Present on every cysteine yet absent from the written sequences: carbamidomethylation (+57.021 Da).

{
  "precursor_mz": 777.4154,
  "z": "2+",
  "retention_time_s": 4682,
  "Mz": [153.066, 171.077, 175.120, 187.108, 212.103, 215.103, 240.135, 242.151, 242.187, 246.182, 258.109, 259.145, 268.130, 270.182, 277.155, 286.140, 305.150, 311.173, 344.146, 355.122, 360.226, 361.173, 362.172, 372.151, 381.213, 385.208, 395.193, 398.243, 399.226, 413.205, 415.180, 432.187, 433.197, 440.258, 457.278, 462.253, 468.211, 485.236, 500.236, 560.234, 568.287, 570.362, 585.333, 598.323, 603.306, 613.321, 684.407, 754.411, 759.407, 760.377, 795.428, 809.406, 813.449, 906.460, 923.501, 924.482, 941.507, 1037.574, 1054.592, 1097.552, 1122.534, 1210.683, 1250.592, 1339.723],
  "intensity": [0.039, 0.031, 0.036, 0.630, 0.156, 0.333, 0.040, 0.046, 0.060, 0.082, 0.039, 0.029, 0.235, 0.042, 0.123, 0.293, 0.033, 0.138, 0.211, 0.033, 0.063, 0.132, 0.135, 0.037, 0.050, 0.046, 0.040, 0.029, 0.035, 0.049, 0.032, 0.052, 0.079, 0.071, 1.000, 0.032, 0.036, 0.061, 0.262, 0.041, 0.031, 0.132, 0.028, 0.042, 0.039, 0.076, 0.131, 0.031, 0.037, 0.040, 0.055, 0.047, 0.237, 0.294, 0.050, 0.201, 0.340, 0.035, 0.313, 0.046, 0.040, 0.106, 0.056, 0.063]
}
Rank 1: DVEK[Formyl]LQENLPNVK
Conf.: probable
Close rivals: none found
PTMs: formylation on K4 | Monoisotopic mass: 1552.8097 Da | Share of listed intensity explained: 76% | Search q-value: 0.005 | Taxon: Bombyx mori
Peak annotations: {"457.278": "y4", "187.108": "a2", "941.507": "y8", "215.103": "b2", "1054.592": "y9", "286.140": "int(EK[Formyl])", "500.236": "b4", "813.449": "y7", "268.130": "int(EK[Formyl]-H2O)", "344.146": "b3", "924.482": "y8-NH3", "212.103": "int(PN)", "311.173": "int(PNV)", "570.362": "y5", "684.407": "y6", "1210.683": "y10", "246.182": "y2", "613.321": "b5", "360.226": "y3", "1339.723": "y11", "485.236": "int(LQEN)", "242.187": "int(K[Formyl]L-CO)", "923.501": "y8-H2O", "381.213": "int(EK[Formyl]L-H2O)", "385.208": "int(VEK[Formyl])", "242.151": "int(LQ)", "1097.552": "b9", "270.182": "int(K[Formyl]L)", "258.109": "int(QE)", "372.151": "int(QEN)", "1037.574": "y9-NH3", "399.226": "int(EK[Formyl]L)", "462.253": "y8-H2O++", "398.243": "int(K[Formyl]LQ)"}

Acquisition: In terms of species, the sample is from Bombyx mori. Cleaved with trypsin. MS2 spectra: HCD, acquired on Orbitrap Exploris 480.